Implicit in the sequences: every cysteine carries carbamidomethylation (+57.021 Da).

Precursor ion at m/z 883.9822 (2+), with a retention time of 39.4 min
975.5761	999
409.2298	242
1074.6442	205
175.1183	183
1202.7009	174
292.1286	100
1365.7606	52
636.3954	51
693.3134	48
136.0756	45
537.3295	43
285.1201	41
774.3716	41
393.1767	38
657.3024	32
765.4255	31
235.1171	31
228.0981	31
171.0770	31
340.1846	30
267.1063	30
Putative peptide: VGGSTYQVPIEVKPHR
Chance of being right: 99%
Mods: none | Calculated monoisotopic mass: 1765.9475 Da | Error: +1.3 ppm | Matched intensity: 93% | Bond coverage: 9 of 15 | Neutral mass: 1765.950 Da
Peak identities: 136.0756: immonium Y, 175.1183: y1, 235.1171: internal-PH, 292.1286: internal-YQ, 340.1846: internal-PIE, 393.1767: internal-TYQ, 409.2298: y3, 537.3295: y4, 636.3954: y5, 693.3134: b7, 765.4255: y6, 774.3716: b8-H2O, 975.5761: y8, 1074.6442: y9, 1202.7009: y10, 1365.7606: y11

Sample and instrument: Enzyme: trypsin. The mass spectrometer was Q Exactive HF.